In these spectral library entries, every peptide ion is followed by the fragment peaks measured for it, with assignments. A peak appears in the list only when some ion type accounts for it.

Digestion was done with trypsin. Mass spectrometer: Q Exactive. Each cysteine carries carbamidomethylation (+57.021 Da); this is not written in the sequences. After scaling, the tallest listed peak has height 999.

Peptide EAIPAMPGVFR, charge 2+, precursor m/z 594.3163
84.045; 54 [immonium E-18] | 86.097; 783 [immonium L/I]
104.054; 76 [immonium M] | 120.081; 115 [immonium F]
141.103; 103 [internal PA-28] | 169.098; 372 [internal PA]
173.092; 96 [a2] | 175.120; 161 [y1]
183.077; 86 [b2-18] | 201.088; 547 [b2]
300.138; 98 [internal PAM] | 437.736; 301 [y8^2]
575.332; 528 [y5] | 706.375; 162 [y6]
777.412; 145 [y7] | 874.464; 999 [y8]
Reliability: firm, 99%